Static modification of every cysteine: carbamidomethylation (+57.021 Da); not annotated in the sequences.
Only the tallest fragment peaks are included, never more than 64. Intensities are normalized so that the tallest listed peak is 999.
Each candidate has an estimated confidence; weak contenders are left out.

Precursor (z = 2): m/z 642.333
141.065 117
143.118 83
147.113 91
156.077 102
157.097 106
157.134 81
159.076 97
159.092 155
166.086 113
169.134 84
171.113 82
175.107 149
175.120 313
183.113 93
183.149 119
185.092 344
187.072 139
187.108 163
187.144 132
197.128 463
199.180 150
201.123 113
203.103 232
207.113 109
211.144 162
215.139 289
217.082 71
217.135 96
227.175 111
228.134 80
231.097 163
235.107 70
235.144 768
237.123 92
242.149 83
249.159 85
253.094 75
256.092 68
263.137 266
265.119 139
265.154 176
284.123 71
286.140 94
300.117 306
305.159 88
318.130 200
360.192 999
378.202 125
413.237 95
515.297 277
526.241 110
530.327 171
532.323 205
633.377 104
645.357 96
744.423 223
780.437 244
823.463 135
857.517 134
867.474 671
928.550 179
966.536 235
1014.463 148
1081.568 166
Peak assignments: 175.120 is y1 +R, 532.323 is y4 +PLF, 633.377 is y5 +T, 780.437 is y6 +F, 867.474 is y7 +S, 966.536 is y8 +V, 1081.568 is y9 +D, 203.103 is b2 +TT, 318.130 is b3 +D, 305.159 is y2-NH3, 515.297 is y4-NH3, 185.092 is b2-H2O, 300.117 is b3-H2O, 175.107 is a2
Possible sequences:
  TTDVSFTPLFR [high]
Modified residues: none
Chemical formula: C59H90N14O18
Theoretical neutral mass: 1282.6558 Da
Explained intensity: 31%
Precursor neutral mass: 1282.651 Da
Residues the ladder does not order: P8-F10

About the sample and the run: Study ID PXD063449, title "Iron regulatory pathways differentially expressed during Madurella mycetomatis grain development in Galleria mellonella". The sample analysed here came from Madurella mycetomatis. Experimental condition: strain: MM55; material: mycelia; treatment: iron limitation; time: 7 days; medium: iron-deplete yeast nitrogen base with glucose and glutamine, pH 6.5; extract: SDS lysate, FASP tryptic digest. Digestion of the proteins employed trypsin. Fragment spectra were generated by HCD and measured on Q Exactive.